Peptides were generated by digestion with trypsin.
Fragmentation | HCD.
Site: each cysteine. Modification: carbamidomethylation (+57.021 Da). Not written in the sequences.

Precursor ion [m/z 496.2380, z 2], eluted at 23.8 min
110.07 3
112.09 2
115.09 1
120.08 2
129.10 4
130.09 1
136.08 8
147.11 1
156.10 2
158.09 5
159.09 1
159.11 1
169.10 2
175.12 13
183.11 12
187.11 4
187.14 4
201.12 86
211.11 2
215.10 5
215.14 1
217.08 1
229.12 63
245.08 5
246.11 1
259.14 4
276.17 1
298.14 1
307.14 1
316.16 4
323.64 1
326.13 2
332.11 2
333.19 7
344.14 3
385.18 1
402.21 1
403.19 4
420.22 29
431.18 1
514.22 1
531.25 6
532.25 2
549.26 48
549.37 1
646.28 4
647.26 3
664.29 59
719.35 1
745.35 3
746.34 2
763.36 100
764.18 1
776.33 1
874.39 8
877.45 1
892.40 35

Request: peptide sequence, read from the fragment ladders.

The precursor has m/z 496.2380 and charge 2+, which gives a neutral mass of 990.461 Da.

y ladder, starting at 19.018 for water plus a proton, read from the C-terminus:
y1 175.12: +156.10 = R
y2 276.17: +101.05 = T
y3 333.19: +57.02 = G
y4 420.22: +87.03 = S
y5 549.26: +129.04 = E
y6 664.29: +115.03 = D
y7 763.36: +99.07 = V
y8 892.40: +129.04 = E
Remaining mass between the last y ion and MH+: 99.07 = V

Assigned peptide VEVDESGTR, theoretical mass 990.462 Da.

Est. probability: 99%
Peak identities:
y1 +R	175.12
y2 +T	276.17
y3 +G	333.19
y4 +S	420.22
y5 +E	549.26
y6 +D	664.29
y7 +V	763.36
y8 +E	892.40
b2 +VE	229.12
y1-NH3	158.09
y2-NH3	259.14
y3-NH3	316.16
y4-H2O	402.21
y4-NH3	403.19
y5-H2O	531.25
y6-H2O	646.28
y6-NH3	647.26
y6-H2O²⁺	323.64
y7-H2O	745.35
y8-H2O	874.39
b2-H2O	211.11
a2	201.12
int VD-CO	187.11
int VD	215.10
int ES	217.08
int DE	245.08
int SGT	246.11
int EVD-H2O	326.13
int DES	332.11
int EVD	344.14
immonium R-NH3	112.09